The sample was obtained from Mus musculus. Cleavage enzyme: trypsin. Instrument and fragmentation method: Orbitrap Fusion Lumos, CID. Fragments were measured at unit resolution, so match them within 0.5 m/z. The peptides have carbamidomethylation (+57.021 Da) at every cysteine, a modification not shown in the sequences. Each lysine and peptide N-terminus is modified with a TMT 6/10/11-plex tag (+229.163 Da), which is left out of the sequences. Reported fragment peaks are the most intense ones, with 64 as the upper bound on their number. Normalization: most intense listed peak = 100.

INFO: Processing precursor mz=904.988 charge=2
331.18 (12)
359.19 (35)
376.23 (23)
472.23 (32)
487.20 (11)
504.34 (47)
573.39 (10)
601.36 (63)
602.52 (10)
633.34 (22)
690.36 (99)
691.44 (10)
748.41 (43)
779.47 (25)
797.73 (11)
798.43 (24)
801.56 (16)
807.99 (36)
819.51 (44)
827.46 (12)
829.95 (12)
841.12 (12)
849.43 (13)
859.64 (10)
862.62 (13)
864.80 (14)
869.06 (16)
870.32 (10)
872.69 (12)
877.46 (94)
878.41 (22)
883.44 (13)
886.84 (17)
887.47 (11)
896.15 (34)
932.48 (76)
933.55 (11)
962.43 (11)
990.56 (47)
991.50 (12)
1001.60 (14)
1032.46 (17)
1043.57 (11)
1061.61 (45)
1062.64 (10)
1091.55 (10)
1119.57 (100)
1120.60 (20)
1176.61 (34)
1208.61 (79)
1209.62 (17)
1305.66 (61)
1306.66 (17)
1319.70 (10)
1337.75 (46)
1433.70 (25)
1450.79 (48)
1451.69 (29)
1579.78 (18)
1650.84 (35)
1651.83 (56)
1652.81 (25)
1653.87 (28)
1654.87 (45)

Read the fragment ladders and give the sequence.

The neutral mass of the precursor (m/z 904.988, 2+) is 1807.961 Da.

y ions: C-terminus first, starting mass water plus a proton (19.018):
y1 376.23: +357.21 = K(+229.16)
y2 504.34: +128.11 = Q
y3 633.34: +129.00 = E
y4 690.36: +57.02 = G
y5 819.51: +129.15 = E
y6 932.48: +112.97 = L/I
y7 1061.61: +129.13 = E
y8 1208.61: +147.00 = F
y9 1337.75: +129.14 = E
y10 1450.79: +113.04 = L/I
Delta (MH+ - last y): 358.18 = E with the terminal +229.16

b series, N-terminal end first, starting from the mass of a proton (1.007):
b1 359.19: +358.18 = E with the terminal +229.16
b2 472.23: +113.04 = L/I
b3 601.36: +129.13 = E
b4 748.41: +147.05 = F
b5 877.46: +129.05 = E
b6 990.56: +113.10 = L/I
b7 1119.57: +129.01 = E
b8 1176.61: +57.04 = G
b9 1305.66: +129.05 = E
b10 1433.70: +128.04 = Q
Delta mass, final b ion to full peptide (MH+ minus water): 357.26 = K(+229.16)

It matches ELEFELEGEQK, which is 1807.961 Da by calculation. The mass differences alone cannot distinguish L from I.

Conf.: near certain
Assignments: 331.18 -> a1; 359.19 -> b1; 376.23 -> y1; 472.23 -> b2; 504.34 -> y2; 573.39 -> a3; 601.36 -> b3; 602.52 -> b3 M+1; 633.34 -> y3; 690.36 -> y4; 691.44 -> y4 M+1; 748.41 -> b4; 819.51 -> y5; 849.43 -> a5; 877.46 -> b5; 878.41 -> b5 M+1; 896.15 -> precursor-H2O^2+; 932.48 -> y6; 933.55 -> y6 M+1; 990.56 -> b6; 991.50 -> b6 M+1; 1043.57 -> y7-H2O; 1061.61 -> y7; 1062.64 -> y7 M+1; 1091.55 -> a7; 1119.57 -> b7; 1120.60 -> b7 M+1; 1176.61 -> b8; 1208.61 -> y8; 1209.62 -> y8 M+1; 1305.66 -> b9; 1306.66 -> b9 M+1; 1319.70 -> y9-H2O; 1337.75 -> y9; 1433.70 -> b10; 1450.79 -> y10; 1451.69 -> y10 M+1